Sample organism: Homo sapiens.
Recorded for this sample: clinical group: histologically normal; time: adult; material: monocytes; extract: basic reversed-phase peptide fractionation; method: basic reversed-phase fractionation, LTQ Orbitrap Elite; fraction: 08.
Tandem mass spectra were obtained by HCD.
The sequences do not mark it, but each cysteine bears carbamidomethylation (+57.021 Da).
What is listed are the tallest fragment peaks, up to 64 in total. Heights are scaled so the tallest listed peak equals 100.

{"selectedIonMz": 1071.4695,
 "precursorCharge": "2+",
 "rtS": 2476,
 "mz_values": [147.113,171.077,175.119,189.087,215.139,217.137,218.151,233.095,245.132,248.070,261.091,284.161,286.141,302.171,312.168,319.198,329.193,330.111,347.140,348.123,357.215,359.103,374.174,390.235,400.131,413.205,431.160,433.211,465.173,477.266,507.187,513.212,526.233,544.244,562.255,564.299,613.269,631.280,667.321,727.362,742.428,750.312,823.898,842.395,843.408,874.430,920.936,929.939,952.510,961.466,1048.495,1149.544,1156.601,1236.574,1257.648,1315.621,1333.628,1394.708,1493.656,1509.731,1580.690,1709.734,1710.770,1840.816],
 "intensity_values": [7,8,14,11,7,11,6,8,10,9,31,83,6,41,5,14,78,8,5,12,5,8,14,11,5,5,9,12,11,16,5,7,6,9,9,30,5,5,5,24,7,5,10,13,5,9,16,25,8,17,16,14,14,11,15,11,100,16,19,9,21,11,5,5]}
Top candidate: STIMESCPSTSSFYSSATAK
Estimated probability: 99%
Modified residues: only the fixed ones
Molecular formula: C89H140N22O35S2
Monoisotopic mass: 2140.9293 Da
Error: -2.3 ppm
Share of listed intensity explained: 66%
Organism: Homo sapiens
Precursor neutral mass: 2140.924 Da
Marked peaks:
147.113,y1
218.151,y2
319.198,y3
390.235,y4
477.266,y5
564.299,y6
727.362,y7
874.430,y8
961.466,y9
1048.495,y10
1149.544,y11
1236.574,y12
1333.628,y13
667.321,y13 2+
1493.656,y14
1580.690,y15
1709.734,y16
189.087,b2
302.171,b3
433.211,b4
562.255,b5
1315.621,y13-H2O
171.077,b2-H2O
284.161,b3-H2O
544.244,b5-H2O
631.280,b6-H2O
215.139,int. TI
217.137,int. IM-CO
233.095,int. ME-CO
245.132,int. IM
248.070,int. SC
261.091,int. ME
286.141,int. PST
330.111,int. MES-H2O
348.123,int. MES
374.174,int. IME